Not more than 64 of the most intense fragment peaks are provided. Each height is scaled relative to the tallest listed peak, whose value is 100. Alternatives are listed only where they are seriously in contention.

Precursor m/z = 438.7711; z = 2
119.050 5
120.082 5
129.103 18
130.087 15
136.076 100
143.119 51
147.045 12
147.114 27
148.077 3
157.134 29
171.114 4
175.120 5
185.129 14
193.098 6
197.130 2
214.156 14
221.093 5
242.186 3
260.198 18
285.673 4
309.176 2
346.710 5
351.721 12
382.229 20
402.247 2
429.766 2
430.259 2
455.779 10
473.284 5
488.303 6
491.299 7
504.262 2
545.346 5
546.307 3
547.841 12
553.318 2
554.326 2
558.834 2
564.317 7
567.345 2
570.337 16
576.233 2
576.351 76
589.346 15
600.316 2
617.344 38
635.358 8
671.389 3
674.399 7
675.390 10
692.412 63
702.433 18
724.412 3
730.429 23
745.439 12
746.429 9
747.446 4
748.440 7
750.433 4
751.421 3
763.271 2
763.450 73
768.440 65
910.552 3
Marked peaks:
m/z 147.114: y1
m/z 260.198: y2
m/z 545.346: y4
m/z 692.412: y5
m/z 346.710: y5²⁺
m/z 763.450: y6
m/z 382.229: y6²⁺
m/z 185.129: b2
m/z 488.303: b4
m/z 617.344: b5
m/z 309.176: b5²⁺
m/z 730.429: b6
m/z 129.103: y1-H2O
m/z 130.087: y1-NH3
m/z 242.186: y2-H2O
m/z 674.399: y5-H2O
m/z 675.390: y5-NH3
m/z 745.439: y6-H2O
m/z 746.429: y6-NH3
m/z 600.316: b5-NH3
m/z 157.134: a2
m/z 589.346: a5
m/z 702.433: a6
m/z 429.766: p-H2O²⁺
m/z 430.259: p-NH3²⁺
m/z 504.262: AFRE internal
m/z 546.307: FREL internal
m/z 120.082: F immonium
Proposed peptide: LAFRELK
Confidence: 99%
Monoisotopic mass: 875.5229 Da
Mass error: +5.4 ppm
Intensity explained: 49%
Cleavages seen: 6 of 6
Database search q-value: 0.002
Precursor neutral mass: 875.528 Da

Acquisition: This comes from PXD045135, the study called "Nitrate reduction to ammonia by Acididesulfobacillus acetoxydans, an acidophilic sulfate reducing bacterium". Sampled organism(s): Acididesulfobacillus acetoxydans. Experimental condition: strain: DSM 29876; material: cells; medium: anoxic basal medium with glycerol and yeast extract; time: mid-exponential phase; treatment: sulfate as electron acceptor (20 mM sulfate). Proteins were subjected to digestion with trypsin. Spectra were acquired by HCD fragmentation; the instrument was Orbitrap Exploris 480.